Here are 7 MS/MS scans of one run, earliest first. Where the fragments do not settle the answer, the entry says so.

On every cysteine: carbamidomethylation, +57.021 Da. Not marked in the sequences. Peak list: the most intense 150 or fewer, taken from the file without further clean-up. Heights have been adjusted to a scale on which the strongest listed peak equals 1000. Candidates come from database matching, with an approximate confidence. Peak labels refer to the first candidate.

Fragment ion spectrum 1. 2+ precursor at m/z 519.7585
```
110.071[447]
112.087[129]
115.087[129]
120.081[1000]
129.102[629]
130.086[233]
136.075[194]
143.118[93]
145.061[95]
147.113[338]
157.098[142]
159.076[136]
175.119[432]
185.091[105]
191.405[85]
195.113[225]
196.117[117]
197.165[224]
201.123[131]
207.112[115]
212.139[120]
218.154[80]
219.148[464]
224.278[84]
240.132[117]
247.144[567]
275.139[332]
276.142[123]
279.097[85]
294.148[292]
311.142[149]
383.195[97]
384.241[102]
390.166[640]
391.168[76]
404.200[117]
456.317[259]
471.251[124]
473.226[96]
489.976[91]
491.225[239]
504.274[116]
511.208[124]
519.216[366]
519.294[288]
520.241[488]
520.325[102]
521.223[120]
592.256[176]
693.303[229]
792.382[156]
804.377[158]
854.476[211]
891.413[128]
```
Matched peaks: imm. F (120.081), y1-H2O+ (129.102), y1-NH3+ (130.086), y1+ (147.113), a2+ (219.148), b2+ (247.144), y6+ (592.256), y7+ (693.303), y8+ (792.382)
ID: VFVTAGSDDK
Confidence: 0.80
Other candidates: other (0.20)

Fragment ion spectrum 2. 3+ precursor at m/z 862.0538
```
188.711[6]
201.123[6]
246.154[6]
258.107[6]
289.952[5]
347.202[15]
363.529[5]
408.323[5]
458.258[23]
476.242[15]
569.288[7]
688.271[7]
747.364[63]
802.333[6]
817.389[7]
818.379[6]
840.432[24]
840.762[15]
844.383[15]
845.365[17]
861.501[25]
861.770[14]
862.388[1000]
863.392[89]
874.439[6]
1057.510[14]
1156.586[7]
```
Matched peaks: no ion series assigned
ID: no reliable match

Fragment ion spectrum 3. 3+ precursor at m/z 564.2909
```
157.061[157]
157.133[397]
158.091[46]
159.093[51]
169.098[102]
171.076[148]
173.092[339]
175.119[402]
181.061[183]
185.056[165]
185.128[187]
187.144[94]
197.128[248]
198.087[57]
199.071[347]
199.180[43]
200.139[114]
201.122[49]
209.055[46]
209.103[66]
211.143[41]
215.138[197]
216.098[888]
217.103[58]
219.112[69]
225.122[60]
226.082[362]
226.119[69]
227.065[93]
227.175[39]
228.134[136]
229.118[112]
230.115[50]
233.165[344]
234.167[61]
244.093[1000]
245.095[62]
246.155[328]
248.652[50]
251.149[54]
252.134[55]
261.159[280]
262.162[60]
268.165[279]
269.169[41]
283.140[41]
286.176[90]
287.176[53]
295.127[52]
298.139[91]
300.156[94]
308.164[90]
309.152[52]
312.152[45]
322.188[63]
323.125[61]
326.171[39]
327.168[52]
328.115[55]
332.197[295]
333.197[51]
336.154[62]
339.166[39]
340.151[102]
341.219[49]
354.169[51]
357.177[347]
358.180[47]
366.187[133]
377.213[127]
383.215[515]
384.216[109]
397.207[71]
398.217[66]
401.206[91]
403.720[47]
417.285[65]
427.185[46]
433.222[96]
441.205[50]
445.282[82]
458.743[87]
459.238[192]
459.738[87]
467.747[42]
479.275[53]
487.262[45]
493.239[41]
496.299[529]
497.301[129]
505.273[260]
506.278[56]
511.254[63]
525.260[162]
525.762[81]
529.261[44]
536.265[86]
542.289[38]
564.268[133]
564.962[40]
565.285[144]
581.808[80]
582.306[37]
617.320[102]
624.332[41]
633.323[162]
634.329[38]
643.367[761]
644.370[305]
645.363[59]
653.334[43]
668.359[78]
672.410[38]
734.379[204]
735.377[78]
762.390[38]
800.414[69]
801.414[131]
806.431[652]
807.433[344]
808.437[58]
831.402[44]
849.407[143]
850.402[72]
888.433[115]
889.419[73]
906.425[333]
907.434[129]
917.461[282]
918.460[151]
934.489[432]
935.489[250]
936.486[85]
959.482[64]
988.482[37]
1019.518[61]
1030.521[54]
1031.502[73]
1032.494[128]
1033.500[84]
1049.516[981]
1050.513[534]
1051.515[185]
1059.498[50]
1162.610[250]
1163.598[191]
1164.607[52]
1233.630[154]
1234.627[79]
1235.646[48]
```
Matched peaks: no ion series assigned
ID: no reliable match
Part of the spectrum fits: LFALINLGDTQQTTR, 3+, precursor 564.31. Ions: y1+ (175.119), b2+ (261.159), b3+ (332.197), y3+ (377.213), b4+ (445.282), y4+ (505.273), b6+ (672.410), y6+ (734.379), y7+ (849.407), y8+ (906.425), y9+ (1019.518)

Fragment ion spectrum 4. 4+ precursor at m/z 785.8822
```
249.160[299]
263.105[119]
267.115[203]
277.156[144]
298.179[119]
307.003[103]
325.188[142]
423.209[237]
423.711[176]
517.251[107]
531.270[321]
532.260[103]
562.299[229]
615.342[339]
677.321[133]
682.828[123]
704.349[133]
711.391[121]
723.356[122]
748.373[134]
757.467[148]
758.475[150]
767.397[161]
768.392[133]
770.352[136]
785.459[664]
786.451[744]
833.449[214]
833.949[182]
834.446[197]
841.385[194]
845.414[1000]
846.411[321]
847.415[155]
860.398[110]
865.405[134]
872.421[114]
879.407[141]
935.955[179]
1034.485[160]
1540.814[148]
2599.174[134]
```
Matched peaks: a2+ (249.160), b2+ (277.156), y8++ (423.209), y8++ iso1 (423.711), y5+ (562.299), y6+ (677.321), y7+ (748.373), y8+ (845.414), y8+ iso1 (846.411), y8+ iso2 (847.415)
ID: LYFPVLQECESGKSEWTQIPADGQTTR
Confidence: 0.60
Other candidates: other (0.40)

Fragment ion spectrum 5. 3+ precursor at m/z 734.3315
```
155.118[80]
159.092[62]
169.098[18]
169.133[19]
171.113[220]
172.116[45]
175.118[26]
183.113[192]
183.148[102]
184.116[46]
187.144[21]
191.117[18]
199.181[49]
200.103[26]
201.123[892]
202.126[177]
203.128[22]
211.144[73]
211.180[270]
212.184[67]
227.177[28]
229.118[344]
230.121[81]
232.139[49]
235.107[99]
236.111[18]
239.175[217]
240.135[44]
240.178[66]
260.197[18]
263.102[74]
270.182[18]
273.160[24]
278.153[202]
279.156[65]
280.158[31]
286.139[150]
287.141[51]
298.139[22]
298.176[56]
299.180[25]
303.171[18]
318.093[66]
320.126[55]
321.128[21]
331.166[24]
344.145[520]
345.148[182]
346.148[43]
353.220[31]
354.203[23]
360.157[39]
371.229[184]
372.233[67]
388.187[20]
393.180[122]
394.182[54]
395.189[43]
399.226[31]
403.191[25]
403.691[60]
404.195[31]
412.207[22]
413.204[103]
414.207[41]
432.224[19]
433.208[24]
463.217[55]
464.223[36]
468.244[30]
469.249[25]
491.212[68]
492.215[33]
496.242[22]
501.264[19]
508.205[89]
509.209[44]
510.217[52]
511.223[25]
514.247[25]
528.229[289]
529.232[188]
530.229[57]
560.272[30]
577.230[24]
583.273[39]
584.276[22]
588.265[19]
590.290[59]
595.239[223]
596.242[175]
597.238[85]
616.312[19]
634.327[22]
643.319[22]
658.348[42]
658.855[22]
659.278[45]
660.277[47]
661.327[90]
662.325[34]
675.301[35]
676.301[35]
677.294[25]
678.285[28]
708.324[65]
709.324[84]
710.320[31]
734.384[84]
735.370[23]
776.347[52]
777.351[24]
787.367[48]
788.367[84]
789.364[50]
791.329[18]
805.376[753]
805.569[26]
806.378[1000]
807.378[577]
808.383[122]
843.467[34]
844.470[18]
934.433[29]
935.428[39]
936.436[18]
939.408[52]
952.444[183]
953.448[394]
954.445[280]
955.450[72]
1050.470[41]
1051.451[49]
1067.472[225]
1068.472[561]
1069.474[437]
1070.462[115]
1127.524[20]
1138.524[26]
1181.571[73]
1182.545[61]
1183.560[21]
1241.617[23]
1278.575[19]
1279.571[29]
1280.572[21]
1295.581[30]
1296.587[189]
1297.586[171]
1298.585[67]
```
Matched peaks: imm. W (159.092), y1+ (175.118), y2+ (232.139), y7++ (331.166), y4-H2O+ (414.207), y4+ (432.224), y6+ (590.290), y7-H2O+ (643.319), y7+ (661.327), y7+ iso1 (662.325), y8+ (776.347), y8+ iso1 (777.351), y9+ (939.408), y10+ (1067.472), y11+ (1138.524)
ID: ADTEFLEWAAQYDAGTAEGR
Confidence: 0.70
Other candidates: other (0.30)
Probable co-eluting peptide: GLNLDFPLSDDMK, 2+, precursor 732.86. Ions: b2+ (171.113), y2+ (278.153), y3+ (393.180), y4+ (508.205), y5+ (595.239), y6+ (708.324), y7+ (805.376), y8+ (952.444)

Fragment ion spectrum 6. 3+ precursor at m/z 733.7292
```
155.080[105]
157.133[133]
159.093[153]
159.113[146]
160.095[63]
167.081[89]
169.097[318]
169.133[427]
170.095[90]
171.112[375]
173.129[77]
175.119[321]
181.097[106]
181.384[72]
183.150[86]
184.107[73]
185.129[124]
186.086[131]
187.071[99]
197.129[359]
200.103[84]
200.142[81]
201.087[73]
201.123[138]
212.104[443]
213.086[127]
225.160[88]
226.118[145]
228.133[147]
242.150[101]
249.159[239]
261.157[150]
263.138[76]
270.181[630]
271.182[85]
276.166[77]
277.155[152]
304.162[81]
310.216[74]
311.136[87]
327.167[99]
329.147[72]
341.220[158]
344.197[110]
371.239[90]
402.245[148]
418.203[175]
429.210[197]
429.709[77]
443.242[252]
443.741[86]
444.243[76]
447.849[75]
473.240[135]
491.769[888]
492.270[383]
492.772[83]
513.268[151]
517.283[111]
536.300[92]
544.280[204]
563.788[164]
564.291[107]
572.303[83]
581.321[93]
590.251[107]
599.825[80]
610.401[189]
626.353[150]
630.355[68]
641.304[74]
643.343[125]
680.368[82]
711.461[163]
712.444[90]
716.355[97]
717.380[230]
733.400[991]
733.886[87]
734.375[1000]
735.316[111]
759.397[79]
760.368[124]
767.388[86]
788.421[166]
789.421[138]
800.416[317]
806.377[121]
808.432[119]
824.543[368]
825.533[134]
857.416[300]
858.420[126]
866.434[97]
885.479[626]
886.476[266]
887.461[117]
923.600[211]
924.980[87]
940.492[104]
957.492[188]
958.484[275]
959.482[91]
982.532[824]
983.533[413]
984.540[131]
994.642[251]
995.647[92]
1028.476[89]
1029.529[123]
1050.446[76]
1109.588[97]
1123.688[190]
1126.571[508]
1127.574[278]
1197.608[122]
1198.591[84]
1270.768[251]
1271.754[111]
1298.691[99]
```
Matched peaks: a2+ (157.133), y1+ (175.119), b2+ (185.129), AEQ-H2O internal (311.136), AEQ internal (329.147), y3+ (402.245), y8++ (443.242), y8++ iso1 (443.741), y8++ iso2 (444.243), y9++ (491.769), y9++ iso1 (492.270), y9++ iso2 (492.772), b5+ (513.268), b6+ (626.353), y5+ (630.355), y6+ (717.380), y7+ (788.421), y7+ iso1 (789.421), y8+ (885.479), y8+ iso1 (886.476), y9+ (982.532), y9+ iso1 (983.533), y9+ iso2 (984.540)
ID: LAEQALLYSVEPPASLDVQR
Confidence: 0.98

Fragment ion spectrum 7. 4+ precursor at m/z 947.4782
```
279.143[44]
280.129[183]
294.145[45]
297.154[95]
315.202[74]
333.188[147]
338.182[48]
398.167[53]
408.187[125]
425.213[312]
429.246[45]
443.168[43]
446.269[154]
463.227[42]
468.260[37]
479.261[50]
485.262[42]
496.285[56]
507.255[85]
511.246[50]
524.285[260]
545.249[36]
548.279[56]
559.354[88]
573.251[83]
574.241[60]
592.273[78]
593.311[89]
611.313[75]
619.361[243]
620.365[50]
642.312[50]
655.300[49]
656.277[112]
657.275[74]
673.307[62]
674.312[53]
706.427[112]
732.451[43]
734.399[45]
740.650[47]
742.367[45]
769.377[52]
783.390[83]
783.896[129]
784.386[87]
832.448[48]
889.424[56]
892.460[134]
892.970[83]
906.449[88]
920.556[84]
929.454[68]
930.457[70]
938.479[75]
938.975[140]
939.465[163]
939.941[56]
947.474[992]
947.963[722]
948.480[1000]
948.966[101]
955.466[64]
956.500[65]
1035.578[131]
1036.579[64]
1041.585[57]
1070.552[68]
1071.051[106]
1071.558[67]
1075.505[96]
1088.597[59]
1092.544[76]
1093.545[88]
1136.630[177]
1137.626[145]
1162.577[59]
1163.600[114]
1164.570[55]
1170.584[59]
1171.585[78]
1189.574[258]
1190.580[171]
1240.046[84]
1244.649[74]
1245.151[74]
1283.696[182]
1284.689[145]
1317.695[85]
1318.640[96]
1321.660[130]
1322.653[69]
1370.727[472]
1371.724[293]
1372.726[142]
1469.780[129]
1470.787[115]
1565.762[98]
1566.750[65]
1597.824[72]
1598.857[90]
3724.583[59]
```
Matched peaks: y3+ (315.202), y4+ (429.246), b4-NH3+ (443.168), y9++ (511.246), b6-H2O+ (655.300), b6-NH3+ (656.277), b6-NH3+ iso1 (657.275), b6+ (673.307), b6+ iso1 (674.312), y7-NH3+ (742.367), y8-NH3+ (889.424), y17++ (892.460), y17++ iso1 (892.970), y8+ (906.449), precursor++++ (947.474), y18++ (956.500), y20++ (1070.552), y20++ iso1 (1071.051), y20++ iso2 (1071.558), y10-NH3+ (1075.505), y10+ (1092.544), y10+ iso1 (1093.545), y11-H2O+ (1171.585), y11+ (1189.574), y11+ iso1 (1190.580), y12+ (1317.695), y30-NH3++ (1598.857)
ID: QMEANVLGEQTVFTVDLQGPLAQKPADFTTQNPAK
Confidence: 0.90

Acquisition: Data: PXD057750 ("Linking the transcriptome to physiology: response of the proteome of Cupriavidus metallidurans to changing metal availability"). The sample analysed here came from Cupriavidus metallidurans CH34. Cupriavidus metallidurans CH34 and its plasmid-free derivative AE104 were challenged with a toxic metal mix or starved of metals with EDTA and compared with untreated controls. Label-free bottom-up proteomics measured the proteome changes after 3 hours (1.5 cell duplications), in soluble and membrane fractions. Experimental condition: medium: Tris-buffered mineral salt medium with sodium gluconate. Proteolysis was carried out with trypsin. Spectra from Orbitrap Exploris 480, fragmentation method HCD.